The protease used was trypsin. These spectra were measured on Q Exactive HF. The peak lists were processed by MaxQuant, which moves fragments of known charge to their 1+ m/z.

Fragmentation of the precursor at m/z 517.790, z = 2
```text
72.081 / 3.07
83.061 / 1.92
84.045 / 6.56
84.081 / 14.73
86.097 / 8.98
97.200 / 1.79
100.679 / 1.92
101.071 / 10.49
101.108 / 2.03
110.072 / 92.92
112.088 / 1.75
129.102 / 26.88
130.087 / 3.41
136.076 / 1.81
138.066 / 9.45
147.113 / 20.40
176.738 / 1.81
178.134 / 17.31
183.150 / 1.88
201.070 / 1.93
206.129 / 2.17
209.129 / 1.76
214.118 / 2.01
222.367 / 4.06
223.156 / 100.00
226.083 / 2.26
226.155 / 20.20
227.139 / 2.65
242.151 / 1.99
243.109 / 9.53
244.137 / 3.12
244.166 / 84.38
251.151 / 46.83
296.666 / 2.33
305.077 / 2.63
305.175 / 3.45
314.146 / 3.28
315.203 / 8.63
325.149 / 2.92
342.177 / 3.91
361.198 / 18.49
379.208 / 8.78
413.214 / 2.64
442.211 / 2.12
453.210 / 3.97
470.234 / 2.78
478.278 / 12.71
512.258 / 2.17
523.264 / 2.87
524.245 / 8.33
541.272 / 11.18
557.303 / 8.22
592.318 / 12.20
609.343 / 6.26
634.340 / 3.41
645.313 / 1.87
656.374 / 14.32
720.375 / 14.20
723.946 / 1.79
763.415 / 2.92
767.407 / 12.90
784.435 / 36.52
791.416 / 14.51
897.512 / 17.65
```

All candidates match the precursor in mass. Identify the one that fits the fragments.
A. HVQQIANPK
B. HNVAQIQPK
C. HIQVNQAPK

C, peptide HIQVNQAPK.

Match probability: 0.99
Peak assignments:
72.08	imm(V)
84.05	imm(Q-NH3)
84.08	imm(K-NH3)
86.10	imm(L/I)
101.07	imm(Q)
101.11	imm(K)
110.07	imm(H)
129.10	y(1)-H2O
130.09	y(1)-NH3
147.11	y(1)
214.12	internal VN
223.16	a(2)
226.16	y(2)-H2O
227.14	y(2)-NH3
242.15	internal IQ
243.11	internal NQ
244.17	y(2)
251.15	b(2)
296.67	b(5)(2+)
314.15	internal NQA
315.20	y(3)
342.18	internal QVN
361.20	b(3)-H2O
379.21	b(3)
413.21	internal VNQA
470.23	internal QVNQ
478.28	b(4)
557.30	y(5)
592.32	b(5)
656.37	y(6)
720.38	b(6)
767.41	y(7)-NH3
784.44	y(7)
791.42	b(7)
897.51	y(8)